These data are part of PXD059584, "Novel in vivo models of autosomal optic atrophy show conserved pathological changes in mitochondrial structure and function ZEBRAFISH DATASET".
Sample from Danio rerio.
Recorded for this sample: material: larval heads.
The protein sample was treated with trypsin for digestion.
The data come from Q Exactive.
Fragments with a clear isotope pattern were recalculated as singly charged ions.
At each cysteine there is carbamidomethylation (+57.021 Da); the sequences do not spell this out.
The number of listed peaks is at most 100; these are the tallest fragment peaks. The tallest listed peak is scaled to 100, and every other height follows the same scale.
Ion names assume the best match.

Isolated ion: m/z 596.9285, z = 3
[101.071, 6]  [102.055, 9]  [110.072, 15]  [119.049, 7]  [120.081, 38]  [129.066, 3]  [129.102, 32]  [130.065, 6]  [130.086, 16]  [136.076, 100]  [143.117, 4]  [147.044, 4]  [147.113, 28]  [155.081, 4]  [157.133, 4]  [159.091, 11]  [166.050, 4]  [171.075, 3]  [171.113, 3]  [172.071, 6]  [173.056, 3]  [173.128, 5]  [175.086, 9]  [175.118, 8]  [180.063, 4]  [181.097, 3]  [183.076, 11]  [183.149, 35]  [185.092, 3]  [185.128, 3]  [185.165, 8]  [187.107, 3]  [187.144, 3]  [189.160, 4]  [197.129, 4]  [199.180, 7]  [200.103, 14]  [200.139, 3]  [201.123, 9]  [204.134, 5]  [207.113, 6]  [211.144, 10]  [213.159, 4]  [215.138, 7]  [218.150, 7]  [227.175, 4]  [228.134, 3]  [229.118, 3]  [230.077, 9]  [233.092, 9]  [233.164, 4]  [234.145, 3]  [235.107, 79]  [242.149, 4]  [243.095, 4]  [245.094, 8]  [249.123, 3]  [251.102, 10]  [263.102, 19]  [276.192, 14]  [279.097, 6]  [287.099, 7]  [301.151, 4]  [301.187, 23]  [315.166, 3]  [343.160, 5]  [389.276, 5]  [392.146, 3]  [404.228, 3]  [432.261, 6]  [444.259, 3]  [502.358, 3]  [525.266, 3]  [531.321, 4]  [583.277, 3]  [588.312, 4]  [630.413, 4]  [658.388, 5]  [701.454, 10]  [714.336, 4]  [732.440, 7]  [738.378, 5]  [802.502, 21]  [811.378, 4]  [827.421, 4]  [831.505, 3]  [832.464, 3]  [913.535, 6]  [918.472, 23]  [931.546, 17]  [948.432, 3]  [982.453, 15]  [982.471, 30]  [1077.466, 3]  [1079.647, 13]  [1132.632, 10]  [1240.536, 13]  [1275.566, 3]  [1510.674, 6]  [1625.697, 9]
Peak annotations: 147.113 y1 +K; 218.150 y2 +A; 404.228 y3 +W; 811.378 y6 +MFE; 948.432 y7 +H; 1077.466 y8 +E; 1240.536 y9 +Y; 1510.674 y12 +GNV; 1625.697 y13 +D; 279.097 b2 +YD; 129.102 y1-H2O; 130.086 y1-NH3; 200.139 y2-H2O; 201.123 y2-NH3; 251.102 a2; 287.099 int. DGN; 102.055 E immonium; 110.072 H immonium; 120.081 F immonium; 136.076 Y immonium; 159.091 W immonium
Possible sequences: {"YDGNVYEHMFEWAK": 0.99}
Matched intensity: 34%
Cleavages seen: 9 of 13
Source protein: Acyl-coenzyme A oxidase (acox1, F1R071)
Residues: 623-636
Measured neutral mass: 1787.764 Da